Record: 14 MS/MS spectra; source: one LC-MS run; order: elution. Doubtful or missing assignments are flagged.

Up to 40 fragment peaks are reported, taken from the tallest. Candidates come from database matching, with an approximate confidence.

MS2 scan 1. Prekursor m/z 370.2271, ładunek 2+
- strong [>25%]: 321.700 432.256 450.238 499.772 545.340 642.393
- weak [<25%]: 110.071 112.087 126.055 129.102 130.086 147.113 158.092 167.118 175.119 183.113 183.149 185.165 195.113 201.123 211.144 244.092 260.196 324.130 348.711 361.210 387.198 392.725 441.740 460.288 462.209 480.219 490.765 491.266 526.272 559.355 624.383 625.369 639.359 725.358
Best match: PPLGSLR
Reliability: leaning
Explained peaks: 642.393 -> y6, 321.700 -> y6^2, 545.340 -> y5, 432.256 -> y4, 175.119 -> y1, 183.149 -> internal-PL-CO, 183.113 -> internal-SL-H2O, 211.144 -> internal-PL, 625.369 -> y6-NH3, 624.383 -> y6-H2O, 167.118 -> a2, 195.113 -> b2, 201.123 -> internal-SL, 158.092 -> y1-NH3, 112.087 -> immonium R-NH3

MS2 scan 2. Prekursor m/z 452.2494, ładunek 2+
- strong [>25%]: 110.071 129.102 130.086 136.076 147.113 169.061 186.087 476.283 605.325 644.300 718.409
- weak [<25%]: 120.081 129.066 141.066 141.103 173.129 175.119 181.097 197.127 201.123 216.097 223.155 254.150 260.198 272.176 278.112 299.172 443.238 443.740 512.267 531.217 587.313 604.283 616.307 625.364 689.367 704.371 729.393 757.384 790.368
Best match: GQLESTLR
Reliability: leaning
Explained peaks: 718.409 -> y6, 186.087 -> b2, 605.325 -> y5, 476.283 -> y4, 169.061 -> b2-NH3, 175.119 -> y1, 587.313 -> y5-H2O, 443.238 -> precursor-H2O^2, 299.172 -> b3

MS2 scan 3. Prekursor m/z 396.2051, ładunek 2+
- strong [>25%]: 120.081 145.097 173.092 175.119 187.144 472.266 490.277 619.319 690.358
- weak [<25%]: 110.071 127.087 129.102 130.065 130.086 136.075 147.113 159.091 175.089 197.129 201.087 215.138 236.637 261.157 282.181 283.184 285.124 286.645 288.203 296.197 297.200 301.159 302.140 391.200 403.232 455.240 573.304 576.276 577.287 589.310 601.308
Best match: unassigned

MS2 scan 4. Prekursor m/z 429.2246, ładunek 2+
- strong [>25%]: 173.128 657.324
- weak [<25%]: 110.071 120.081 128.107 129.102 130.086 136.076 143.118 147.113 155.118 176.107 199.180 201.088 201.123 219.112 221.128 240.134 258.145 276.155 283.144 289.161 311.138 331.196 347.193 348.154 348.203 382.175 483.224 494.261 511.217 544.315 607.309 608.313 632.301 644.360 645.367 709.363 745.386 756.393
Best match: TVYFAEK
Reliability: fairly confident
Explained peaks: 173.128 -> a2, 657.324 -> y5, 120.081 -> immonium F, 201.123 -> b2, 347.193 -> y3, 494.261 -> y4, 147.113 -> y1, 129.102 -> y1-H2O, 136.076 -> immonium Y, 311.138 -> internal-YF, 276.155 -> y2, 382.175 -> internal-YFA, 283.144 -> internal-YF-CO, 258.145 -> y2-H2O, 130.086 -> y1-NH3, 756.393 -> y6, 511.217 -> internal-YFAE, 201.088 -> internal-AE, 219.112 -> internal-FA, 348.154 -> internal-FAE

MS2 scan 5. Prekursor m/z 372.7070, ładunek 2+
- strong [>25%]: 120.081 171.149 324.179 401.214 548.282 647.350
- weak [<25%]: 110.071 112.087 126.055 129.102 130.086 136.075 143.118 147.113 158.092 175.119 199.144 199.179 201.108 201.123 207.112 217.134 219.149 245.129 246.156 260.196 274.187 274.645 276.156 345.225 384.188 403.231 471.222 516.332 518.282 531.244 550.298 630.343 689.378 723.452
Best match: unknown

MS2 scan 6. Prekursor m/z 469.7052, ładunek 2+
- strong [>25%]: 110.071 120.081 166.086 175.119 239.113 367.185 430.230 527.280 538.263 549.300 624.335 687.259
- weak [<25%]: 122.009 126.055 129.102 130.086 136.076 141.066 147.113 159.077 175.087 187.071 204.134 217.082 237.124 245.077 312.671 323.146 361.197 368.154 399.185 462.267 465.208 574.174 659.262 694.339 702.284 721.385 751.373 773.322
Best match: unassigned
Several fragments fit a peptide of similar m/z: THEIGC(mmts)PPPPEGK (3+, m/z 469.89): 147.113 -> y1, 204.134 -> y2, 239.113 -> b2, 368.154 -> b3, 430.230 -> y4, 527.280 -> y5, 538.263 -> b5, 624.335 -> y6, 687.259 -> b6, 721.385 -> y7

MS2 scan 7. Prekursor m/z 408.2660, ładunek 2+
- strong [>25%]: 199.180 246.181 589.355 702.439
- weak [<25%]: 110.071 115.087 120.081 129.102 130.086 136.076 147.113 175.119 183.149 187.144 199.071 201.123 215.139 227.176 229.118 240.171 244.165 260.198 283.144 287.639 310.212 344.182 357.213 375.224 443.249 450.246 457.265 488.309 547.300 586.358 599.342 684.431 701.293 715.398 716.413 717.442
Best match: ILTIEVK
Reliability: fairly confident
Explained peaks: 589.355 -> y5, 199.180 -> a2, 702.439 -> y6, 246.181 -> y2, 344.182 -> internal-TIE, 147.113 -> y1, 227.176 -> b2, 129.102 -> y1-H2O, 684.431 -> y6-H2O, 215.139 -> internal-LT, 187.144 -> internal-LT-CO, 357.213 -> y3-H2O, 375.224 -> y3, 201.123 -> internal-EV-CO, 488.309 -> y4, 130.086 -> y1-NH3, 443.249 -> internal-TIEV, 457.265 -> internal-LTIE, 229.118 -> internal-EV, 310.212 -> b3-H2O

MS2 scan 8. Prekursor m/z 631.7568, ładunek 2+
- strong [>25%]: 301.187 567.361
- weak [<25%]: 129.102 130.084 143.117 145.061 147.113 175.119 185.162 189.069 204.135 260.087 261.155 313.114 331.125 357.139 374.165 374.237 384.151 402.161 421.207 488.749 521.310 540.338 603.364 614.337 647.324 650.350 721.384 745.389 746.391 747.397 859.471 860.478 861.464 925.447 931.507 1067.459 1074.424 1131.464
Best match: MGC(mmts)GM(ox)AEFLNK
Reliability: confident
Explained peaks: 189.069 -> b2, 721.384 -> y6, 1131.464 -> y10, 261.155 -> y2, 147.113 -> y1, 129.102 -> y1-H2O, 925.447 -> y8, 1067.459 -> y10-CH4SO, 521.310 -> y4, 650.350 -> y5, 374.237 -> y3, 1074.424 -> y9, 130.084 -> y1-NH3

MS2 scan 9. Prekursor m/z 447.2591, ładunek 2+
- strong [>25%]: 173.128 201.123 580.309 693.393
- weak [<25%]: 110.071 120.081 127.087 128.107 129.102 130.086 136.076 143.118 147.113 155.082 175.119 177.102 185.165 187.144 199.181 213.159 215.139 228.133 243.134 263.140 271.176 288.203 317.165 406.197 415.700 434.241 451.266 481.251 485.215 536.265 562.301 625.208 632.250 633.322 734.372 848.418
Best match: SILEYLR
Reliability: fairly confident
Explained peaks: 173.128 -> a2, 693.393 -> y5, 580.309 -> y4, 201.123 -> b2, 451.266 -> y3, 175.119 -> y1, 215.139 -> internal-LE-CO, 243.134 -> internal-LE, 136.076 -> immonium Y, 434.241 -> y3-NH3, 271.176 -> y2-NH3, 288.203 -> y2, 406.197 -> internal-LEY, 562.301 -> y4-H2O

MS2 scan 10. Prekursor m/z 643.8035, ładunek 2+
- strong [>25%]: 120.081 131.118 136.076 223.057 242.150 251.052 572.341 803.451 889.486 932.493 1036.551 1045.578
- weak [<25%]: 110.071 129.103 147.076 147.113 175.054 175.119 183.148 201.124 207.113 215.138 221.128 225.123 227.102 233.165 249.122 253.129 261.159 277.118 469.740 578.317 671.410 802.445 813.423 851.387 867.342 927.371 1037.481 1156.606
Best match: TC(mmts)FSMVPSLQK
Reliability: confident
Explained peaks: 120.081 -> immonium F, 572.341 -> y5, 223.057 -> a2, 889.486 -> y8, 251.052 -> b2, 1036.551 -> y9, 671.410 -> y6, 147.113 -> y1, 802.445 -> y7, 129.103 -> y1-H2O

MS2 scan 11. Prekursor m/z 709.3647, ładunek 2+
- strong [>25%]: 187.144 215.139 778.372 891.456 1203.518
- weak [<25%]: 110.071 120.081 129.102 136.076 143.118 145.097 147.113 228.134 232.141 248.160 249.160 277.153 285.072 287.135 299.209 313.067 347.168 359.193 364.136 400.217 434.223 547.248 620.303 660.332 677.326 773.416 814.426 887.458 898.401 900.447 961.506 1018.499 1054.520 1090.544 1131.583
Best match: KEMGTPLADTPTR picked at isotope +1
Reliability: leaning
Explained peaks: 660.332 -> y6, 547.248 -> b5, 773.416 -> y7
Apparently also in the isolation window: TLC(mmts)YITGWGETK (2+, m/z 709.33): 147.113 -> y1, 215.139 -> b2, 248.160 -> y2, 364.136 -> b3, 434.223 -> y4, 620.303 -> y5, 677.326 -> y6, 778.372 -> y7, 891.456 -> y8, 1054.520 -> y9, 1203.518 -> y10

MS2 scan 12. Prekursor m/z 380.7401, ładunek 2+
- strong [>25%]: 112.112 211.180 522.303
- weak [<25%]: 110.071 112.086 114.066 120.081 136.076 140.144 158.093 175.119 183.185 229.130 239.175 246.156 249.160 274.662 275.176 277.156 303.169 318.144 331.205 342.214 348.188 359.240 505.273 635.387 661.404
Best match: VSSKIAR
Reliability: leaning
Explained peaks: 175.119 -> y1, 359.240 -> y3, 229.130 -> y2-NH3, 249.160 -> b5-H2O^2, 331.205 -> y6^2, 246.156 -> y2, 661.404 -> y6, 158.093 -> y1-NH3, 342.214 -> y3-NH3, 112.086 -> immonium R-NH3

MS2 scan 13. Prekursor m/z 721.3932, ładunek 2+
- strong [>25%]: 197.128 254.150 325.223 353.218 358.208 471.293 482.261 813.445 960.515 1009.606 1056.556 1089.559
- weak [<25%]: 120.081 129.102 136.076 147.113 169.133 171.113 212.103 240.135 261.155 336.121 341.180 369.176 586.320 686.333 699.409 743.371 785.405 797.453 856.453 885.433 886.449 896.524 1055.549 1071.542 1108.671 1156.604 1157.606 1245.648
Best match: RTLNTLNKDPNR
Reliability: leaning
Explained peaks: 813.445 -> b7, 1056.556 -> b9, 586.320 -> b5, 743.371 -> y6, 699.409 -> b6, 856.453 -> y7, 1071.542 -> y9

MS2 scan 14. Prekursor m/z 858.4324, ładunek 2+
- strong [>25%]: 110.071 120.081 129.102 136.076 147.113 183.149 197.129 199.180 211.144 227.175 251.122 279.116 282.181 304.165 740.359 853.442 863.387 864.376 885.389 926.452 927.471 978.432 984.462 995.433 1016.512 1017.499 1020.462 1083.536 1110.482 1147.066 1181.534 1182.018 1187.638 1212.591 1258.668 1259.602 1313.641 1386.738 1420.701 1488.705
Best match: FGVVTEVVM(ox)IYDAEK
Reliability: fairly confident
Explained peaks: 136.076 -> immonium Y, 120.081 -> immonium F, 1313.641 -> y11, 147.113 -> y1, 129.102 -> y1-H2O, 304.165 -> b3, 885.389 -> y7, 984.462 -> y8, 1083.536 -> y9, 1212.591 -> y10

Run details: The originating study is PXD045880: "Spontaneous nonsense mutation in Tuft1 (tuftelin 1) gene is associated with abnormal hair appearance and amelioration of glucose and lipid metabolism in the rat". The sample analysed here came from Rattus norvegicus. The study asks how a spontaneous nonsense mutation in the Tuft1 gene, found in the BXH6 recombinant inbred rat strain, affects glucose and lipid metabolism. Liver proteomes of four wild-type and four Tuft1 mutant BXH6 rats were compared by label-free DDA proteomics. Protease for the digest: trypsin. Acquired on Orbitrap Exploris 480 with HCD.